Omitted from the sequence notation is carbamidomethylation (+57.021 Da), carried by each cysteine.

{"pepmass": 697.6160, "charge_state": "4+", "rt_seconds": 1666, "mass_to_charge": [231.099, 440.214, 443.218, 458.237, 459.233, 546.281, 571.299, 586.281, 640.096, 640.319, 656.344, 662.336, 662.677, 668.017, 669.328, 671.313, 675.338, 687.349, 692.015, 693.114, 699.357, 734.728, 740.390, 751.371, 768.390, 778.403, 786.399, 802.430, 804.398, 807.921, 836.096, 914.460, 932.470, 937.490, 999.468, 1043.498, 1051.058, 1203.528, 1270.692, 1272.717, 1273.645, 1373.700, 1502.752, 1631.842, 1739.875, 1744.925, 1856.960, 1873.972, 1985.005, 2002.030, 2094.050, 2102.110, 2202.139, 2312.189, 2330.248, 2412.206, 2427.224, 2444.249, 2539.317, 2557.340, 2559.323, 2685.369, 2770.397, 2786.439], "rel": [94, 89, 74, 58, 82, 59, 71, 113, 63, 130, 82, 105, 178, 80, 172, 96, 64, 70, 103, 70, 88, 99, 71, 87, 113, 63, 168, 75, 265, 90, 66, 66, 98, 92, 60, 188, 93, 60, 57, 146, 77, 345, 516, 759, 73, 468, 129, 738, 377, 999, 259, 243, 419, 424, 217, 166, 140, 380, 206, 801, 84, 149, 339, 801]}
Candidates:
  TELNQTVQELEETLKVKEEEIER: firm
PTMs: none; Chemical formula: C118H199N31O46; Monoisotopic mass: 2786.4185 Da; Precursor mass error: +5.9 ppm; Explained intensity: 60%; Measured neutral mass: 2786.435 Da
Peaks accounted for:
546.281: y4
675.338: y5
932.470: y7
1272.717: y10
1631.842: y13
1744.925: y14
1873.972: y15
937.490: y15(2+)
2002.030: y16
668.017: y16(3+)
1051.058: y17(2+)
2202.139: y18
734.728: y18(3+)
2444.249: y20
2557.340: y21
231.099: b2
586.281: b5
786.399: b7
914.460: b8
1043.498: b9
807.921: y13-17(2+)
1856.960: y15-17
1985.005: y16-17
2312.189: y19-18
2427.224: y20-17
2539.317: y21-18
440.214: b4-18
669.328: b6-18
768.390: b7-18
1739.875: b15-17
693.114: parent-18(4+)

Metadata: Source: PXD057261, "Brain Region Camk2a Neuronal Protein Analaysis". Species of origin: Mus musculus. Experimental condition: extract: BONCAT-labelled protein enrichment (DBCO beads). Protease for the digest: trypsin. Mass spectrometer used: timsTOF Pro.